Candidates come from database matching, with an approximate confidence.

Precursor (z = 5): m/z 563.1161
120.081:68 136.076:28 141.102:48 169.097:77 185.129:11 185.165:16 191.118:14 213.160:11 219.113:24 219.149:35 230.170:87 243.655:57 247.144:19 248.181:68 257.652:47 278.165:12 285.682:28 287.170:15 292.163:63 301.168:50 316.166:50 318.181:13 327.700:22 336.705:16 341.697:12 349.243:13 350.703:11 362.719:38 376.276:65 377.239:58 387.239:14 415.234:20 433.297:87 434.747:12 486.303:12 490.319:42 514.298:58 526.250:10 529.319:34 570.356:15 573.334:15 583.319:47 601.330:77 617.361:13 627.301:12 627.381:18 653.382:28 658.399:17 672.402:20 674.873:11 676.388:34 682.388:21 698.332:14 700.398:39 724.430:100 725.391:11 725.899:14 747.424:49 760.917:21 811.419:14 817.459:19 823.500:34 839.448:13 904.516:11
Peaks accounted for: F immonium 120.081 | internal-PA-CO 141.102 | internal-PA 169.097 | internal-LA 185.129 | internal-VL-CO 185.165 | internal-AF-CO 191.118 | internal-VL 213.160 | internal-AF 219.113 | internal-FV-CO 219.149 | cleaved tag 230.170 | internal-FV 247.144 | b(2)++ 257.652 | y(3)++ 285.682 | b(3)-H2O++ 292.163 | b(3)++ 301.168 | internal-PAF 316.166 | internal-AFV 318.181 | b(4)-H2O++ 341.697 | a(1) 349.243 | b(4)++ 350.703 | y(5)++ 362.719 | y(1) 376.276 | b(1) 377.239 | internal-VPAF 415.234 | y(2) 433.297 | b(6)++ 434.747 | a(2) 486.303 | b(2) 514.298 | y(3) 570.356 | a(3) 573.334 | b(3)-H2O 583.319 | b(3) 601.330 | y(4) 627.381 | a(4) 672.402 | b(4)-H2O 682.388 | b(4) 700.398 | y(5) 724.430 | y(6) 823.500
Rank 1: (tmt)-FHSVPAFVLATDLM(ox)VDVPGHGK(tmt)
Posterior probability: 90%
Other possibilities: n/a
Modified residues: a TMT 6/10/11-plex tag on the N-terminus, oxidation on M14 and a TMT 6/10/11-plex tag on K22
Precursor mass error: +8.7 ppm
Share of listed intensity explained: 70%
Protein match: Trans-3-hydroxy-L-proline dehydratase (L3HYPDH, Q96EM0)
Protein positions: 159-180
Protein's organism: Homo sapiens
Neutral mass: 2810.544 Da
Order taken from the database: P5-A6, F7-D16

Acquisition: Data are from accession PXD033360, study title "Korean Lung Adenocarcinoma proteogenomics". Organism of origin: Homo sapiens. Recorded for this sample: material: lung tissue; clinical group: never-smoker lung adenocarcinoma without EGFR or ALK alteration; extract: tryptic peptides, high-pH reversed-phase fraction, global proteome; fraction: 23. Protein digestion was performed with trypsin. Acquired on Q Exactive with HCD.